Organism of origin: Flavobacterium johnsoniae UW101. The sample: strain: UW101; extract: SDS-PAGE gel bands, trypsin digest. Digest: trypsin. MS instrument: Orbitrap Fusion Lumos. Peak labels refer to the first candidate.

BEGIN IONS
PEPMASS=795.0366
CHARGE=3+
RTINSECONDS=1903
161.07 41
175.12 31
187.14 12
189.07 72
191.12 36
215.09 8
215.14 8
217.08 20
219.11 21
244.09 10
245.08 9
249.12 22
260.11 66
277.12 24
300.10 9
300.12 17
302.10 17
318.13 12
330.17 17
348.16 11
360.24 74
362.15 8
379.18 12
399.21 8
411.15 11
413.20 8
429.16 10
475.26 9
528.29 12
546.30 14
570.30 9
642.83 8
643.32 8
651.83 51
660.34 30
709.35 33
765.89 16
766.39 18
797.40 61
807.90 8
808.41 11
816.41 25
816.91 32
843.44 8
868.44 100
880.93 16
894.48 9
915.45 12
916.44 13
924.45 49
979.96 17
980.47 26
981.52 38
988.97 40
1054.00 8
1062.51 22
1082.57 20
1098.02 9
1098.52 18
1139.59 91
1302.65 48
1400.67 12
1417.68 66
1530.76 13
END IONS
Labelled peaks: 868.44 = y8+, 1139.59 = y11+, 360.24 = y3+, 189.07 = b2+, 1417.68 = y13+, 260.11 = b3+, 797.40 = y7+, 651.83 = y12++, 924.45 = y17++, 1302.65 = y12+, 161.07 = a2+, 988.97 = y18++, 981.52 = y9+, 191.12 = int AF-CO, 709.35 = y13++, 816.91 = y15++ isotope, 175.12 = y1+, 660.34 = y6+, 980.47 = y18-H2O++ isotope, 816.41 = y15++, 277.12 = int FE, 1062.51 = y19++, 249.12 = int FE-CO, 219.11 = int AF, 1082.57 = y10+, 217.08 = int ES, 1098.52 = y20++ isotope, 766.39 = y14++ isotope, 330.17 = int TID, 979.96 = y18-H2O++, 300.12 = int SET-H2O, 880.93 = y16++, 765.89 = y14++, 546.30 = y5+, 1530.76 = y14+, 528.29 = y5-H2O+, 915.45 = y17-H2O++, 187.14 = int TI-CO, 318.13 = int SET, 1400.67 = y13-NH3+, 808.41 = y15-NH3++ isotope, 348.16 = int AFE, 244.09 = int ADG, 570.30 = y11++, 475.26 = y4+, 1098.02 = y20++, 215.14 = int TI, 1054.00 = y19-NH3++, 399.21 = y7++, 807.90 = y15-NH3++, 643.32 = y6-NH3+, 642.83 = y12-H2O++
Peptide: GMAFESETIDYGTIAHNADGKR (secure, 99%)
Monoisotopic mass: 2382.0910 Da; Mass error: -1.3 ppm; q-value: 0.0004; Protein: DUF1573 domain-containing protein (Fjoh_1722, A5FJ62); Measured neutral mass: 2382.088 Da; Residues the ladder does not order: G1-M2, G20-K21